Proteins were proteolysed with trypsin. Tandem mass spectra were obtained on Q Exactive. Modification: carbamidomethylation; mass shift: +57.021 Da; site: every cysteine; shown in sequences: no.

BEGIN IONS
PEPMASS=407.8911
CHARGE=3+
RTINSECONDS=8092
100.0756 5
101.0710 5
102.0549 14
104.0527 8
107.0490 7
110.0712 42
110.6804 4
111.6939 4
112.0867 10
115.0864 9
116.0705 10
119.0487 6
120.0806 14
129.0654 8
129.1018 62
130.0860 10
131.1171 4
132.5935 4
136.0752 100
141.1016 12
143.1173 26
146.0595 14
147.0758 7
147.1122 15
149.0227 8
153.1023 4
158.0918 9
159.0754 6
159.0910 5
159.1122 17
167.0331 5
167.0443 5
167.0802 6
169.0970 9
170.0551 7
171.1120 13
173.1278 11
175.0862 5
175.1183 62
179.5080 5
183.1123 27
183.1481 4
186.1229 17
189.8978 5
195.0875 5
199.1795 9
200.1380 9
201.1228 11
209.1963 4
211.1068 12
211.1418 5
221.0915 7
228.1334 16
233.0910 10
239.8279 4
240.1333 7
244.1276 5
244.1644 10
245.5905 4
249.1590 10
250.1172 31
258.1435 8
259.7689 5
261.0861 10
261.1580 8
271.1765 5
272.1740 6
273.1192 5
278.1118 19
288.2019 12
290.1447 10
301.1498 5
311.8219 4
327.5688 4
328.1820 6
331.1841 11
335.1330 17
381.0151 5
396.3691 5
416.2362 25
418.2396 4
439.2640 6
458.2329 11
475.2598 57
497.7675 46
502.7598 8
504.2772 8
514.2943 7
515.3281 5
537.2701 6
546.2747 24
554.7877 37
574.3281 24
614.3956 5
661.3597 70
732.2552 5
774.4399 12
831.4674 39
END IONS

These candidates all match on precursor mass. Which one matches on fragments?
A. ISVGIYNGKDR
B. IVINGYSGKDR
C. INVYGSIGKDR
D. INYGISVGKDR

D, peptide INYGISVGKDR. Matching b and y ions: 6 for A, 5 for B, 7 for C and 13 for D.

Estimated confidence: 0.99
Annotation: {"imm(R-NH3)": 112.09, "imm(Y)": 136.08, "internal GI-CO": 143.12, "y1-NH3": 158.09, "internal GI": 171.11, "internal IS-CO": 173.13, "y1": 175.12, "internal IS-H2O": 183.11, "internal GK": 186.12, "a2": 200.14, "internal IS": 201.12, "b2-NH3": 211.11, "internal YG": 221.09, "b2": 228.13, "internal GIS-H2O": 240.13, "internal KD": 244.13, "internal NY-CO": 250.12, "internal GIS": 258.14, "y2-NH3": 273.12, "internal NY": 278.11, "y2": 290.14, "internal GKD": 301.15, "y6++": 331.18, "internal NYG": 335.13, "y8++": 416.24, "y3": 418.24, "y4-NH3": 458.23, "y4": 475.26, "y9++": 497.77, "y10-NH3++": 546.27, "y10++": 554.79, "y5": 574.33, "y6": 661.36, "y7": 774.44, "y8": 831.47}